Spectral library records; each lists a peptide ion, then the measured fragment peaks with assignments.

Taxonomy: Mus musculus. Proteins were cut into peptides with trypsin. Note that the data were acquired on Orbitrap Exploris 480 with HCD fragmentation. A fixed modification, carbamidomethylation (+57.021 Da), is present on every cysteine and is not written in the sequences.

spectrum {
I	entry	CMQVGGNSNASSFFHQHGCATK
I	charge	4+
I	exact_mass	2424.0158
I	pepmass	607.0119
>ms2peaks
703.821 (1.00) "y12(2+)"
739.336 (0.69) "y13(2+)"
660.302 (0.65) "y11(2+)"
420.136 (0.56) "b3"
201.123 (0.53)
985.428 (0.50)
249.159 (0.47)
722.441 (0.41)
935.394 (0.41)
136.076 (0.40)
129.102 (0.37) "y1-18"
120.081 (0.35) "Imm-F"
216.079 (0.34)
722.951 (0.33)
796.363 (0.31) "y14(2+)"
636.247 (0.30)
884.404 (0.29)
147.113 (0.28) "y1"
864.364 (0.28)
598.808 (0.27)
642.320 (0.27)
938.434 (0.27) "y8"
598.303 (0.25)
735.319 (0.24)
519.210 (0.23) "b4"
110.072 (0.23) "Imm-H"
277.155 (0.22)
620.333 (0.20)
771.367 (0.20)
292.079 (0.20) "b2"
175.119 (0.20)
700.317 (0.20)
229.119 (0.19)
937.393 (0.19)
831.358 (0.17) "y15-17(2+)"
1006.527 (0.17)
469.720 (0.17) "y8(2+)"
719.373 (0.17)
264.085 (0.17) "a2"
589.284 (0.17)
658.081 (0.17)
536.256 (0.17) "y5"
885.441 (0.16)
694.836 (0.16)
183.113 (0.15)
747.298 (0.15) "b7"
787.857 (0.14) "y14-17(2+)"
673.312 (0.14) "y6"
133.043 (0.14) "a1"
657.588 (0.13)
694.612 (0.13)
115.050 (0.13)
200.140 (0.12)
239.115 (0.12)
657.825 (0.12)
839.866 (0.12) "y15(2+)"
329.187 (0.12)
229.093 (0.12) "GGN internal"
745.893 (0.12)
801.377 (0.12) "y7"
905.474 (0.12)
617.283 (0.11) "y17(3+)"
588.303 (0.11)
322.190 (0.11)
}
Conf.: 0.99

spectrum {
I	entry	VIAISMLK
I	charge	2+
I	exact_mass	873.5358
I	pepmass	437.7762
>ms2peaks
120.081 (1.00)
564.314 (0.70)
136.076 (0.43)
727.377 (0.41)
283.144 (0.35)
662.390 (0.32) "y6"
185.165 (0.30) "a2"
175.119 (0.21)
661.389 (0.17)
435.272 (0.17)
776.466 (0.14)
629.393 (0.11)
217.134 (0.11)
213.160 (0.09) "b2"
588.359 (0.08)
322.189 (0.07)
516.314 (0.07)
775.473 (0.07) "y7"
533.330 (0.06)
587.355 (0.06)
546.305 (0.06)
660.381 (0.05)
305.162 (0.05)
245.129 (0.05)
311.139 (0.05)
401.288 (0.04)
478.268 (0.04) "y4"
774.461 (0.04)
258.127 (0.04)
147.113 (0.04) "y1"
129.102 (0.04) "y1-18"
591.355 (0.03) "y5"
260.197 (0.03) "y2"
387.706 (0.03)
143.118 (0.03)
110.071 (0.03)
532.329 (0.03)
748.385 (0.03)
419.244 (0.03)
387.273 (0.03)
158.093 (0.03)
643.366 (0.03)
157.133 (0.03)
547.294 (0.03)
391.235 (0.02) "y3"
506.273 (0.02)
293.114 (0.02)
243.134 (0.02)
385.190 (0.02)
286.121 (0.02)
271.178 (0.02)
288.202 (0.02)
180.102 (0.02)
201.124 (0.02)
691.367 (0.02)
403.207 (0.02)
242.149 (0.02)
190.098 (0.02)
199.182 (0.02)
205.100 (0.02)
173.128 (0.02)
416.155 (0.02)
185.130 (0.02)
120.065 (0.02)
}
Conf.: 0.99

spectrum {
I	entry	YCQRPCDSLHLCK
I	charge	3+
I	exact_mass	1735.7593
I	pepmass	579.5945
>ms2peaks
500.267 (1.00)
136.076 (0.63) "Imm-Y"
862.467 (0.61)
110.071 (0.51) "Imm-H"
733.425 (0.45)
129.102 (0.40) "y1-18"
570.300 (0.40)
539.770 (0.39)
787.355 (0.35) "y12(2+)"
707.344 (0.33) "y11(2+)"
301.187 (0.21)
296.137 (0.21)
147.113 (0.20) "y1"
425.179 (0.17)
244.166 (0.16)
1028.527 (0.15)
181.097 (0.13)
307.143 (0.13) "y2"
927.489 (0.12)
278.125 (0.10)
550.790 (0.10)
632.379 (0.10)
234.099 (0.10)
217.134 (0.10)
914.452 (0.10)
267.109 (0.10)
913.477 (0.10)
322.188 (0.09)
414.272 (0.09)
999.533 (0.08)
778.384 (0.08)
506.258 (0.08)
248.162 (0.08)
260.114 (0.08)
130.087 (0.08) "y1-17"
1010.529 (0.08)
561.786 (0.07)
505.768 (0.07)
491.261 (0.07)
744.327 (0.07)
380.139 (0.07)
557.286 (0.07) "y4"
420.231 (0.07) "y3"
175.120 (0.07)
857.420 (0.07)
552.285 (0.07)
548.285 (0.07)
911.453 (0.07)
562.267 (0.07)
569.810 (0.07)
698.824 (0.07) "y11-17(2+)"
780.408 (0.06)
779.397 (0.06)
239.114 (0.06)
910.442 (0.06)
577.744 (0.05)
120.081 (0.05)
561.300 (0.05)
230.150 (0.05)
252.109 (0.05)
660.296 (0.05)
620.313 (0.05)
226.155 (0.05)
670.384 (0.04)
}
Conf.: 0.99

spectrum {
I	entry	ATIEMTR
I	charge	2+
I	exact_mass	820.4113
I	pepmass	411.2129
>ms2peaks
536.250 (1.00) "y4"
649.334 (0.79) "y5"
407.208 (0.35) "y3"
145.097 (0.34) "a2"
173.092 (0.26) "b2"
472.289 (0.26)
187.144 (0.24) "TI-28 internal"
689.403 (0.21)
175.119 (0.19) "y1"
215.139 (0.18) "TI internal"
359.203 (0.17)
590.298 (0.17)
157.133 (0.15)
362.708 (0.12)
589.294 (0.12)
250.031 (0.12)
110.071 (0.12)
147.113 (0.11)
155.118 (0.11)
165.015 (0.11)
120.081 (0.10)
628.376 (0.10)
197.130 (0.10) "TI-18 internal"
129.102 (0.10)
203.122 (0.09)
349.101 (0.09)
243.134 (0.09) "IE internal"
136.076 (0.09)
268.165 (0.09) "b3-18"
721.337 (0.09)
185.128 (0.09)
636.329 (0.08)
750.390 (0.08)
602.377 (0.08)
232.141 (0.08)
239.115 (0.07)
127.087 (0.07)
571.356 (0.07)
760.370 (0.07)
587.353 (0.07)
518.239 (0.06) "y4-18"
276.167 (0.06) "y2"
688.404 (0.06)
110.060 (0.06)
565.285 (0.06)
579.291 (0.06)
476.213 (0.05)
321.105 (0.05)
191.085 (0.05)
586.366 (0.05)
550.268 (0.05)
237.134 (0.05)
563.267 (0.05)
130.086 (0.05)
209.140 (0.05)
155.082 (0.05) "b2-18"
325.174 (0.05) "y5(2+)"
724.353 (0.04)
259.141 (0.04) "y2-17"
173.129 (0.04)
584.376 (0.04)
635.326 (0.04)
531.336 (0.04)
675.342 (0.04)
}
Conf.: 0.99